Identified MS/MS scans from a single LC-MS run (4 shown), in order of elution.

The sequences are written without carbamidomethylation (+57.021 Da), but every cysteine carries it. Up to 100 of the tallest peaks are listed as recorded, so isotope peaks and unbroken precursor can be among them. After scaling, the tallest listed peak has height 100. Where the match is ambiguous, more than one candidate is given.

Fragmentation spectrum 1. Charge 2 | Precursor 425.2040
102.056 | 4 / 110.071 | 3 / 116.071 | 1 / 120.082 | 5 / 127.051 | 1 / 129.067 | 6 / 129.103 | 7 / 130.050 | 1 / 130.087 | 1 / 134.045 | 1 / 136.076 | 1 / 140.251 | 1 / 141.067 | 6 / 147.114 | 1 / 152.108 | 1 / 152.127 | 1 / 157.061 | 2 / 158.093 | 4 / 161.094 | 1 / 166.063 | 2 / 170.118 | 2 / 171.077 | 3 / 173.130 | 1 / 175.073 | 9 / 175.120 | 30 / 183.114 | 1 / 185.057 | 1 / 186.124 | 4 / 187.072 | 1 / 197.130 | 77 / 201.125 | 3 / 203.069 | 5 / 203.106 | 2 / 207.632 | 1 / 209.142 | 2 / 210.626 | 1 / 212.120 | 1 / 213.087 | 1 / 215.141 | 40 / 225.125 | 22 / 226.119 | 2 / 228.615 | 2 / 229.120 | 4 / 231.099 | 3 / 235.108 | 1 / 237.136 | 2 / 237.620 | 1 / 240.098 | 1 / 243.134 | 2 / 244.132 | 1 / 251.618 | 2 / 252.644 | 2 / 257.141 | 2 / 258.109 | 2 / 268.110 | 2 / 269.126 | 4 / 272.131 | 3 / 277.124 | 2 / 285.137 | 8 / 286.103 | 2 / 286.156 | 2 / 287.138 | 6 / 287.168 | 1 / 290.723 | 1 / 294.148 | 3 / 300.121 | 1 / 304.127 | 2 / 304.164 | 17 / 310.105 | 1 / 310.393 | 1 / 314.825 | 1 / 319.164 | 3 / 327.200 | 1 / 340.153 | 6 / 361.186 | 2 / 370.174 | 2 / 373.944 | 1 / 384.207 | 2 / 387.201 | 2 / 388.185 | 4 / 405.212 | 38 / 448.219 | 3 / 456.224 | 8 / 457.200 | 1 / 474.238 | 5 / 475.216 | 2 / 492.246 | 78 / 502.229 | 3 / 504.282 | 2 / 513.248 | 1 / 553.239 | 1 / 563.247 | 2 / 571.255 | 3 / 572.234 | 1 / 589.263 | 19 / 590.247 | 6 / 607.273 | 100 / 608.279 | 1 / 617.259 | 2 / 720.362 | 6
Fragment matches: 175.120 [y(1) +R], 304.164 [y(2) +E], 405.212 [y(3) +T], 492.246 [y(4) +S], 607.273 [y(5) +D], 720.362 [y(6) +L], 243.134 [b(2) +EL], 158.093 [y(1)-NH3], 286.156 [y(2)-H2O], 287.138 [y(2)-NH3], 387.201 [y(3)-H2O], 388.185 [y(3)-NH3], 474.238 [y(4)-H2O], 475.216 [y(4)-NH3], 237.620 [y(4)-H2O^2], 589.263 [y(5)-H2O], 590.247 [y(5)-NH3], 225.125 [b(2)-H2O], 340.153 [b(3)-H2O], 102.056 [a(1)], 215.141 [a(2)], 175.073 [int. DS-CO], 185.057 [int. DS-H2O], 201.125 [int. LD-CO], 203.069 [int. DS], 203.106 [int. TE-CO], 213.087 [int. TE-H2O], 229.120 [int. LD], 231.099 [int. TE], 608.279 [y(5) 13C]
Proposed sequence: ELDSTER, probability 99%
Precursor mass error: +6.9 ppm
Intensity explained: 65%
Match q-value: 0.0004
Neutral mass: 848.393 Da

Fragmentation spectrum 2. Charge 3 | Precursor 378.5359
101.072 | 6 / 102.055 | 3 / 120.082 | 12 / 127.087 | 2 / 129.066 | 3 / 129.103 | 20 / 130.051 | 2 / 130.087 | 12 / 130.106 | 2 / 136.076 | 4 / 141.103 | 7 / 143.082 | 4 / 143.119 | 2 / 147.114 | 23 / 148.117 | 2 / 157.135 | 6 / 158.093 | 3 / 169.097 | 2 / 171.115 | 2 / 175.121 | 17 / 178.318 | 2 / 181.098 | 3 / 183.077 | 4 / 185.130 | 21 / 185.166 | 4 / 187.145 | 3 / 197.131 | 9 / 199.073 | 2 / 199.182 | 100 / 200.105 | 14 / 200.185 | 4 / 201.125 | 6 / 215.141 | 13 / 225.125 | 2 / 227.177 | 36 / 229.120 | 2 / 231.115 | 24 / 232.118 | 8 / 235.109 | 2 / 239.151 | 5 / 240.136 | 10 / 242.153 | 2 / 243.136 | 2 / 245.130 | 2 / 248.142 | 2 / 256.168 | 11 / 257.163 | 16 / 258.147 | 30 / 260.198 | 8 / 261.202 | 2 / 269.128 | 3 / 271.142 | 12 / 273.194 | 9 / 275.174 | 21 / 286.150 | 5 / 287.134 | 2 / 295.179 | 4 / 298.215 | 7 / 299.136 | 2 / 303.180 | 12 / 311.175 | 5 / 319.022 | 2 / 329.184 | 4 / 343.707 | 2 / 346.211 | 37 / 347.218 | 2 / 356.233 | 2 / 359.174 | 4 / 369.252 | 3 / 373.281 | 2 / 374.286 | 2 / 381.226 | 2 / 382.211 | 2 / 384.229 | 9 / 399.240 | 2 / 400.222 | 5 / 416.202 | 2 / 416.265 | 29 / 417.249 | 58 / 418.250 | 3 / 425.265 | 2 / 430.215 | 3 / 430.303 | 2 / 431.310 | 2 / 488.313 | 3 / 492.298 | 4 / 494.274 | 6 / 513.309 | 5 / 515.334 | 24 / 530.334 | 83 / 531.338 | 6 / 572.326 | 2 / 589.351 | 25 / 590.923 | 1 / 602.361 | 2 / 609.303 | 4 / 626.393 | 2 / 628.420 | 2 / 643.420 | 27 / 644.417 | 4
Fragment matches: 147.114 [y(1) +K], 275.174 [y(2) +Q], 346.211 [y(3) +A], 417.249 [y(4) +A], 201.125 [b(2) +TV], 129.103 [y(1)-H2O], 130.087 [y(1)-NH3], 257.163 [y(2)-H2O], 258.147 [y(2)-NH3], 329.184 [y(3)-NH3], 399.240 [y(4)-H2O], 400.222 [y(4)-NH3], 271.142 [int. AAQ], 101.072 [immonium Q], 130.106 [y(1)-H2O 13C], 148.117 [y(1) 13C], 418.250 [y(4) 13C]
Proposed sequence: TVVAGSSDAAQK, probability 90%
Precursor mass error: +11.8 ppm
Intensity explained: 28%
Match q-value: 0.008
Neutral mass: 1132.586 Da

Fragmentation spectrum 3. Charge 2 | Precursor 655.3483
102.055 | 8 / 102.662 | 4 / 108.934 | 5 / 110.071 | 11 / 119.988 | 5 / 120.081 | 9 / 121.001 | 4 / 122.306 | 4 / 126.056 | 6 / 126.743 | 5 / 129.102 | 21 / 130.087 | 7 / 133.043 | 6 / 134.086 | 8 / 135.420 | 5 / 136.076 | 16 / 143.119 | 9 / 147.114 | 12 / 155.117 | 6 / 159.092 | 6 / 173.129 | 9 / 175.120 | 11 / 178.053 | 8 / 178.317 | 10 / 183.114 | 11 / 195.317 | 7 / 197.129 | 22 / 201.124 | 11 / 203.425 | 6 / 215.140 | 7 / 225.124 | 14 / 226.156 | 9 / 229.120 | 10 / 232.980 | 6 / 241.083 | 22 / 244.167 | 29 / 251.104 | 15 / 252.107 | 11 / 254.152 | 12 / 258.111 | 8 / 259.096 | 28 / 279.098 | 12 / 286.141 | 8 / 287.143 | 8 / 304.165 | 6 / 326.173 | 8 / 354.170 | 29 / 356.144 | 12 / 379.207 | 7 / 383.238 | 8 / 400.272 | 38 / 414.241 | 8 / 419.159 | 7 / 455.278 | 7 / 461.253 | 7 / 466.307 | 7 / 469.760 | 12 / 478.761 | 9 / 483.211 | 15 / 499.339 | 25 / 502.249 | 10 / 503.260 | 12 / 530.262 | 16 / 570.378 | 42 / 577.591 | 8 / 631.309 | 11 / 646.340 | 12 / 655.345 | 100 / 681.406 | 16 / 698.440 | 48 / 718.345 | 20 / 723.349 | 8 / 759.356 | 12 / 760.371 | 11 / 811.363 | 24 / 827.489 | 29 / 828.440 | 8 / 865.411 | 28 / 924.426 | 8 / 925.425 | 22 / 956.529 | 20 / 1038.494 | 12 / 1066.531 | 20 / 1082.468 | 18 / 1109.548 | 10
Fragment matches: 147.114 [y(1) +K], 244.167 [y(2) +P], 400.272 [y(3) +R], 499.339 [y(4) +V], 570.378 [y(5) +A], 698.440 [y(6) +Q], 827.489 [y(7) +E], 414.241 [y(7)^2], 956.529 [y(8) +E], 478.761 [y(8)^2], 225.124 [b(2) +[-17.0265]-QL], 354.170 [b(3) +E], 483.211 [b(4) +E], 811.363 [b(7) +EQA], 1066.531 [b(9) +VR], 129.102 [y(1)-H2O], 130.087 [y(1)-NH3], 226.156 [y(2)-H2O], 383.238 [y(3)-NH3], 681.406 [y(6)-NH3], 469.760 [y(8)-H2O^2], 197.129 [a(2)], 326.173 [a(3)], 646.340 [precursor-H2O^2], 655.345 [precursor^2], 455.278 [int. QAVR], 102.055 [immonium E]
Proposed sequence: [-17.0265]-QLEEEQAVRPK, probability 99%
Precursor mass error: +11.2 ppm
Intensity explained: 50%
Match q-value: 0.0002
Neutral mass: 1308.682 Da
Likely also present: LDGCFSTPEER, 2+, precursor 655.79. Ions: 175.120 [y(1)], 229.120 [b(2)], 286.141 [b(3)], 304.165 [y(2)], 530.262 [y(4)], 631.309 [y(5)], 718.345 [y(6)], 865.411 [y(7)], 1082.468 [y(9)]

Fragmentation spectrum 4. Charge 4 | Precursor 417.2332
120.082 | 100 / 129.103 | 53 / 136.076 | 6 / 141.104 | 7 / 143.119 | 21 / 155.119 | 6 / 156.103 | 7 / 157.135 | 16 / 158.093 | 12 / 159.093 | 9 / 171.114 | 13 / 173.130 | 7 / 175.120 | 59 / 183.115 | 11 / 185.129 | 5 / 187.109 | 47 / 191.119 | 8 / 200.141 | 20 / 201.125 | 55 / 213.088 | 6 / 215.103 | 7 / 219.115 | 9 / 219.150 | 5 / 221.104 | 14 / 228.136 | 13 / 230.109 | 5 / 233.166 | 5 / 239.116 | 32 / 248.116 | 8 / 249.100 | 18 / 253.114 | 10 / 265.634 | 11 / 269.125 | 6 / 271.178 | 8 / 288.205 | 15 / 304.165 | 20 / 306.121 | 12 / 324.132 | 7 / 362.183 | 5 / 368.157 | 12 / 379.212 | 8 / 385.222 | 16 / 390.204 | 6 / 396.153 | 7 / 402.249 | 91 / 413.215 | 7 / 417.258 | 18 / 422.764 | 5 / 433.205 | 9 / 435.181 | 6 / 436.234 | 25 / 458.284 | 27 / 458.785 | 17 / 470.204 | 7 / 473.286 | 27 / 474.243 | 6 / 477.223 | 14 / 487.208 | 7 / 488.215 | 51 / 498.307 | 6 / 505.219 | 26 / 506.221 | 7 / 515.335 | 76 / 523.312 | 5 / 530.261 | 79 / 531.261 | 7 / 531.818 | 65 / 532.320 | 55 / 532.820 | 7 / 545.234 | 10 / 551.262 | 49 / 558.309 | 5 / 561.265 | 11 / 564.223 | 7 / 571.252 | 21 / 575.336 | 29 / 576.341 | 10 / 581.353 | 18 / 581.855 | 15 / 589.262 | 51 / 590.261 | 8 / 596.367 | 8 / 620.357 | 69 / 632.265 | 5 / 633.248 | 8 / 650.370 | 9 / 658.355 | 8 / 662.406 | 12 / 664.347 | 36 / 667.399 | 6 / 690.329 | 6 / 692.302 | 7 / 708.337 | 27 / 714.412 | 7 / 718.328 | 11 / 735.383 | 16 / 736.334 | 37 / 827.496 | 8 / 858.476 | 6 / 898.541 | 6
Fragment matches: 175.120 [y(1) +R], 379.212 [y(3) +GF], 575.336 [y(5) +PV], 422.764 [y(7)^2 +LR], 458.284 [y(8)^2 +A], 531.818 [y(9)^2 +F], 581.353 [y(10)^2 +V], 714.412 [y(12)^2 +EH], 239.116 [b(2) +HT], 368.157 [b(3) +E], 505.219 [b(4) +H], 253.114 [b(4)^2], 158.093 [y(1)-NH3], 362.183 [y(3)-NH3], 558.309 [y(5)-NH3], 827.496 [y(7)-NH3], 898.541 [y(8)-NH3], 221.104 [b(2)-H2O], 487.208 [b(4)-H2O], 477.223 [a(4)], 120.082 [immonium F], 458.785 [y(8)^2 13C], 506.221 [b(4) 13C], 532.320 [y(9)^2 13C], 532.820 [y(9)^2 13C2], 576.341 [y(5) 13C], 581.855 [y(10)^2 13C]
Proposed sequence: HTEHVFALRPVGFR, probability 99%
Precursor mass error: +8.2 ppm
Intensity explained: 30%
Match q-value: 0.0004
Neutral mass: 1664.904 Da

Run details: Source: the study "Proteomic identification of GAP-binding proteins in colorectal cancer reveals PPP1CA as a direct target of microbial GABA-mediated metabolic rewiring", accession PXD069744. Sampled organism(s): Homo sapiens. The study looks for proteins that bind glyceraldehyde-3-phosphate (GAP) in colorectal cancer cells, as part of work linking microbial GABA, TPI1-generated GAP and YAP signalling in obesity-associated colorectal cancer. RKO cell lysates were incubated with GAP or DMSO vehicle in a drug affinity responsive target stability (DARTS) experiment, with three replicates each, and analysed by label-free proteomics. Sample conditions: strain: RKO; material: cell lysate; health: colorectal cancer; treatment: glyceraldehyde 3-phosphate. Proteins were subjected to digestion with trypsin. Fragmentation: HCD; instrument: Orbitrap Fusion Lumos.